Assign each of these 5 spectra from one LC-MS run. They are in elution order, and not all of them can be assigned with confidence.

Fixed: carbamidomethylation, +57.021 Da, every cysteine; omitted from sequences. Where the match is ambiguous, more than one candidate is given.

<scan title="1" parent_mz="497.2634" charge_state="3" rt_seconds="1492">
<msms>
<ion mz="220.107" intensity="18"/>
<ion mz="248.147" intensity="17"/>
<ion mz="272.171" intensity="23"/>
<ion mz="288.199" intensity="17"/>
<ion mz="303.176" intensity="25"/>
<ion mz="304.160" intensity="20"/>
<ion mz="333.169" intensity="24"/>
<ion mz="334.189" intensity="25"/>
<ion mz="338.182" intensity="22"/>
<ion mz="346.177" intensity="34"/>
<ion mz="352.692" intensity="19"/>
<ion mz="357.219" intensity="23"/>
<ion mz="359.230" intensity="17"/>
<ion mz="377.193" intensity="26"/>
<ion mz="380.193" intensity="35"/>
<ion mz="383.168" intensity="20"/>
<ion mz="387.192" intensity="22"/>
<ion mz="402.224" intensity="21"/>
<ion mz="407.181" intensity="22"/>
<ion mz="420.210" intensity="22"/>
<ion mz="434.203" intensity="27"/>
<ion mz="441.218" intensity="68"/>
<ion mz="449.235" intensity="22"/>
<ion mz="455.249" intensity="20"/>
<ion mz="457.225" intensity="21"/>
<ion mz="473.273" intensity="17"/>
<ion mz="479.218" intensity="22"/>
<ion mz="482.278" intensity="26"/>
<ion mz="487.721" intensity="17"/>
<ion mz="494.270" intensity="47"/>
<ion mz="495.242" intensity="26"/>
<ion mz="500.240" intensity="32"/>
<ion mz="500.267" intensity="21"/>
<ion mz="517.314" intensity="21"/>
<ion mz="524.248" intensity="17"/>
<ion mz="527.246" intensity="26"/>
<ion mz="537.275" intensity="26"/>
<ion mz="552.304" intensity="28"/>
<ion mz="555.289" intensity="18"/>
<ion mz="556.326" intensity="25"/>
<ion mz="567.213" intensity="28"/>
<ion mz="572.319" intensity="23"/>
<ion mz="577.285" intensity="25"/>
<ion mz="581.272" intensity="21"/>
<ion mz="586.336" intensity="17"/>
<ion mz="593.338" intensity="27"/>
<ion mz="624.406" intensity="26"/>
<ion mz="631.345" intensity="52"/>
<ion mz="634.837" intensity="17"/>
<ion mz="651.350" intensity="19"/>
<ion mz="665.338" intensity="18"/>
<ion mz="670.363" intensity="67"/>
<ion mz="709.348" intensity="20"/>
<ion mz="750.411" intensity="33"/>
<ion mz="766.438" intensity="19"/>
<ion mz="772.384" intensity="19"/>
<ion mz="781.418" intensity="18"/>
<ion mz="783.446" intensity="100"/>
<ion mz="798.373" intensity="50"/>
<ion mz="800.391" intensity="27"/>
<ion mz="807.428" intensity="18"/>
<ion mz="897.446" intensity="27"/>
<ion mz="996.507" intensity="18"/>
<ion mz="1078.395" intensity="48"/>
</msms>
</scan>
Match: GVTHVVVDEIHER
Confidence: 99%
Identified fragments:
304.16  y_2
333.17  y_5-H2O++
338.18  internal VTH
377.19  b_4-H2O
380.19  internal EIH
441.22  y_3
457.23  internal VDEI
494.27  b_5
537.28  y_4-NH3
593.34  b_6
665.34  y_5-H2O
798.37  y_6
807.43  b_8
897.45  y_7
996.51  y_8

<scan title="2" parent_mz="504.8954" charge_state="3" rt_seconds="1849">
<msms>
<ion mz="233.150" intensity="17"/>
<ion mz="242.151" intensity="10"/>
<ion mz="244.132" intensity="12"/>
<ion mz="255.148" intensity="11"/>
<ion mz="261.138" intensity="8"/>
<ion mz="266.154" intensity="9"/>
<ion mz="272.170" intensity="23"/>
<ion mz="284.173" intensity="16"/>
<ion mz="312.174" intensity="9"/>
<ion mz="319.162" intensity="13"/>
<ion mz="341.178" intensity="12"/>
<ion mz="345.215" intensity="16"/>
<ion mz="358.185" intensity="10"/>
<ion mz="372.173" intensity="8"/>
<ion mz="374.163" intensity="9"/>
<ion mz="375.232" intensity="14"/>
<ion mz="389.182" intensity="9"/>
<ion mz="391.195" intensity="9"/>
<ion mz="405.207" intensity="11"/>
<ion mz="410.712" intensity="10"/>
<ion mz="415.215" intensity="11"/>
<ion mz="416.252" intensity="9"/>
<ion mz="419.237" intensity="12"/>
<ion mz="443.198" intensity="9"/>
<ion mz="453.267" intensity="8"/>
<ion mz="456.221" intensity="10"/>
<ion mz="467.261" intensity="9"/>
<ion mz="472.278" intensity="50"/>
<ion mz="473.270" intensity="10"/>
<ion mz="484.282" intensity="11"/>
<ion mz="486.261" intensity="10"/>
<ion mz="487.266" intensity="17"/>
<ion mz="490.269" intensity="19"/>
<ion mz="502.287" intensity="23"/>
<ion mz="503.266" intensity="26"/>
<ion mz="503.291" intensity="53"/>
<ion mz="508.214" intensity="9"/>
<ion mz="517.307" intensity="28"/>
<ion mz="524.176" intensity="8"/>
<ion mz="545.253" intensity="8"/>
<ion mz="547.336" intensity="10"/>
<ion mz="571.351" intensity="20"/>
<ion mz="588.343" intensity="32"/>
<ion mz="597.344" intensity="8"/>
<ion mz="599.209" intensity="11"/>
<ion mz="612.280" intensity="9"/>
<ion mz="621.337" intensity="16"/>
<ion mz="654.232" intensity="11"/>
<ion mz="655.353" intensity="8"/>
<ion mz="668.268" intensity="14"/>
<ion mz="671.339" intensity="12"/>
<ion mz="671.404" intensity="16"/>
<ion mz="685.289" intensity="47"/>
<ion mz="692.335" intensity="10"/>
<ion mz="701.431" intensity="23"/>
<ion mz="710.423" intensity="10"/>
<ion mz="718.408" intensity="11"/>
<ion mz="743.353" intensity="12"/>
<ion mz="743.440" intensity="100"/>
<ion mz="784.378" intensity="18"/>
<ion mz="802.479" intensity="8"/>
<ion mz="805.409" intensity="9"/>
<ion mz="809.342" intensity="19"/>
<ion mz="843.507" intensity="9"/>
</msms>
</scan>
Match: WDEAGGLVNDGDHK
Confidence: 60%
Identified fragments:
284.17  y_2
456.22  y_4
668.27  y_6-NH3
685.29  y_6

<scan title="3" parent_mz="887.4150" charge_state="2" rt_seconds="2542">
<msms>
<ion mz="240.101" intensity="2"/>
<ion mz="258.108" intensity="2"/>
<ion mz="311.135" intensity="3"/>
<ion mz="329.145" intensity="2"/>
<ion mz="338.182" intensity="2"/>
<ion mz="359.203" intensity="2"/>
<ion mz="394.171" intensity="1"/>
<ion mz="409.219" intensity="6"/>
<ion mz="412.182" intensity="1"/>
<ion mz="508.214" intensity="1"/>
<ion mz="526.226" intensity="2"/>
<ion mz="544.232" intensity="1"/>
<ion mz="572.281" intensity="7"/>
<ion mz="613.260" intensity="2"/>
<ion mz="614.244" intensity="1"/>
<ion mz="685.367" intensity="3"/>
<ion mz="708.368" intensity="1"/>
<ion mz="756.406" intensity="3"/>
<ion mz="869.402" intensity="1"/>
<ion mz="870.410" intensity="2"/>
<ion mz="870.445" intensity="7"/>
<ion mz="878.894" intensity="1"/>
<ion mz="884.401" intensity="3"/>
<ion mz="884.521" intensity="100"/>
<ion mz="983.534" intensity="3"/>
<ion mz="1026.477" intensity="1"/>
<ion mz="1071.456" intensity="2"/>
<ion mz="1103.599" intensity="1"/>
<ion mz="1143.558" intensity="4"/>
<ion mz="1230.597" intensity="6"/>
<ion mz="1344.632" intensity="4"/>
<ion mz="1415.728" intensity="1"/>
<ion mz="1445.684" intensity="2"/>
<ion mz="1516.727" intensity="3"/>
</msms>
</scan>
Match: EQATNSCINALYAYR
Confidence: 99%
Identified fragments:
240.10  b_2-H2O
258.11  b_2
311.14  b_3-H2O
329.15  b_3
338.18  y_2
409.22  y_3
412.18  b_4-H2O
526.23  b_5-H2O
544.23  b_5
572.28  y_4
613.26  b_6-H2O
614.24  b_6-NH3
685.37  y_5
756.41  y_6
870.45  y_7
878.89  parent-NH3++
983.53  y_8
1071.46  b_10-H2O
1143.56  y_9
1230.60  y_10
1344.63  y_11
1445.68  y_12
1516.73  y_13

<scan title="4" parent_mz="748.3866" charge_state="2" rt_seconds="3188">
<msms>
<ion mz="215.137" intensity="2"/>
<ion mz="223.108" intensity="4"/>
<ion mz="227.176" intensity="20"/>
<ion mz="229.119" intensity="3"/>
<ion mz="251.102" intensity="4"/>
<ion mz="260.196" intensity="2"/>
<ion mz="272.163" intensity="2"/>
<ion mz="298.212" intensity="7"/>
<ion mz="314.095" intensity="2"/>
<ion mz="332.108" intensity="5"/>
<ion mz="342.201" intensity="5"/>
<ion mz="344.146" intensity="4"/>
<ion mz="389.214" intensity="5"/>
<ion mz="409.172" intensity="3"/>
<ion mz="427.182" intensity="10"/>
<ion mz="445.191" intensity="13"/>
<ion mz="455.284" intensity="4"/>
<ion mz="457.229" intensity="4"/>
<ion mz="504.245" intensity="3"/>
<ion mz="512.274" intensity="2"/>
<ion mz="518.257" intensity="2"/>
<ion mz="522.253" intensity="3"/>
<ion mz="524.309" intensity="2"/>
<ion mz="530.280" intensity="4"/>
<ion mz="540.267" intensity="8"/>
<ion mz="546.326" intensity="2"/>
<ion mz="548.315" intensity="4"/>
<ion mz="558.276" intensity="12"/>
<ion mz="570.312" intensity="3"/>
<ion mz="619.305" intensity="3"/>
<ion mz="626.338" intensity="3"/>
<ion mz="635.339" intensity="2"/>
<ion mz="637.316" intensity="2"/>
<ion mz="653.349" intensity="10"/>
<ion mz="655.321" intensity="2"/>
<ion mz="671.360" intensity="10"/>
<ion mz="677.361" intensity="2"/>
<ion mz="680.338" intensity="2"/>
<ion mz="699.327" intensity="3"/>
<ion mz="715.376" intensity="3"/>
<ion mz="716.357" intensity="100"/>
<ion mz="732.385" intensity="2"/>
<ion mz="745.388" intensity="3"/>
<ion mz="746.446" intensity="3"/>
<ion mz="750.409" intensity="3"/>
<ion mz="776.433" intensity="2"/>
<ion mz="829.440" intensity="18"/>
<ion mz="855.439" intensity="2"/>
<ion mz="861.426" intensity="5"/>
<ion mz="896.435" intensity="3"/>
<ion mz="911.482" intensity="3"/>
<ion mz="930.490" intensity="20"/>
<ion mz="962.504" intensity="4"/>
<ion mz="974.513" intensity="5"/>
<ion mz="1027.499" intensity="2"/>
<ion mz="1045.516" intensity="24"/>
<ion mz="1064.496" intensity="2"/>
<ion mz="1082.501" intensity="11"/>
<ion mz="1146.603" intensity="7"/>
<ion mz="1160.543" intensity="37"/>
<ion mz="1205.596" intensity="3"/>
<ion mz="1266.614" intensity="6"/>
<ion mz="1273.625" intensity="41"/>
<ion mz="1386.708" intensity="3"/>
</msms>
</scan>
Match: SYVTAIEDAATNLK
Confidence: 90%
Identified fragments:
223.11  a_2
251.10  b_2
260.20  y_2
504.25  b_5-H2O
522.25  b_5
546.33  y_5
635.34  b_6
732.39  y_7
861.43  y_8
974.51  y_9
1146.60  y_11

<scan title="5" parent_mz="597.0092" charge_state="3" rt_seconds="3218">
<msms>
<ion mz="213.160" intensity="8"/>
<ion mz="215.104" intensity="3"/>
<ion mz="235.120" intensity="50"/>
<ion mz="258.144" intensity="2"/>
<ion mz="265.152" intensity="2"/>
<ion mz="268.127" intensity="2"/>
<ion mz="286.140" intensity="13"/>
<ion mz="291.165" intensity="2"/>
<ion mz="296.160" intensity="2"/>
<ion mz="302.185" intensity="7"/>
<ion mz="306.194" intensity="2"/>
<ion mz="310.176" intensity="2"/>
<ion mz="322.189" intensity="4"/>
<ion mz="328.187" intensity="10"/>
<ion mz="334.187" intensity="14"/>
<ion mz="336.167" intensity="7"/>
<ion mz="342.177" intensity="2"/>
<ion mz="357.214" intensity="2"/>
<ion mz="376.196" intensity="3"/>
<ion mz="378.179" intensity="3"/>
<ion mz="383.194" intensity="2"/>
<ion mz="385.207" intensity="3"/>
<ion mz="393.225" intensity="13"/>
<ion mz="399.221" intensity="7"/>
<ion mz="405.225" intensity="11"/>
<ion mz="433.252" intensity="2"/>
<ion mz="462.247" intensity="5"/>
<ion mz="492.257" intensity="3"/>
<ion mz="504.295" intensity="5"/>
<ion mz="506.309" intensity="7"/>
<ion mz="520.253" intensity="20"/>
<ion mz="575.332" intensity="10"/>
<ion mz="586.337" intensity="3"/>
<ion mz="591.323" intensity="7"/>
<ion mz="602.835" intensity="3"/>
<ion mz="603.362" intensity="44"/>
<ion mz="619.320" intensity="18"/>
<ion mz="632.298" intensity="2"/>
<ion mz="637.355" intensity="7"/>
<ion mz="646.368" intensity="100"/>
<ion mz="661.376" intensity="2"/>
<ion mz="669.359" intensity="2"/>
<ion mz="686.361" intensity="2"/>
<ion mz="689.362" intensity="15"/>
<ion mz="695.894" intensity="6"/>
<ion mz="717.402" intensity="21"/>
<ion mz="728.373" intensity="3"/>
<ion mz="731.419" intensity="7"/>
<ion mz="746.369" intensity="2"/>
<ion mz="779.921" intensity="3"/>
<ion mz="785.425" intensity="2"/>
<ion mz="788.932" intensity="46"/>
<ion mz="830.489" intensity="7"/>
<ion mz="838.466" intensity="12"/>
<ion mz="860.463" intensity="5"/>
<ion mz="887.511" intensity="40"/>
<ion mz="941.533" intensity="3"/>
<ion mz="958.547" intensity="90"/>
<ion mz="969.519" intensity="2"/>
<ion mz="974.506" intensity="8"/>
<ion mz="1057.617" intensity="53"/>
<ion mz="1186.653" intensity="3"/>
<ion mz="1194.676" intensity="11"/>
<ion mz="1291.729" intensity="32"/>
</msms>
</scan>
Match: LVDAVPHVAGLNPLAFR
Confidence: 99%
Identified fragments:
213.16  b_2
215.10  internal VD
235.12  internal PH
286.14  internal VDA
302.19  y_5++
310.18  b_3-H2O
322.19  y_2
328.19  b_3
334.19  internal VPH
376.20  y_3-NH3
383.19  internal DAVP
385.21  internal VDAV
393.23  y_3
399.22  b_4
405.23  internal AVPH
462.25  internal PHVAG
506.31  y_4
575.33  internal PHVAGL
586.34  y_5-NH3
603.36  y_5
646.37  y_12++
717.40  y_6
731.42  y_14++
788.93  y_15++
830.49  y_7
838.47  y_16++
887.51  y_8
958.55  y_9
1057.62  y_10
1186.65  b_12
1194.68  y_11
1291.73  y_12

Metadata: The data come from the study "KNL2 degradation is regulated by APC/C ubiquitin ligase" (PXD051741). Organism of origin: Arabidopsis thaliana. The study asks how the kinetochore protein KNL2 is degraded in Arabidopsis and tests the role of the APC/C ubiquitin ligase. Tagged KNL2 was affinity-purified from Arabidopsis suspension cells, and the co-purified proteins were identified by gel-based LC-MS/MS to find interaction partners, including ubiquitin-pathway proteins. Sample details: extract: IgG bead affinity purification, in-gel tryptic digest. Cleavage enzyme: trypsin. What were the spectra measured on? maXis.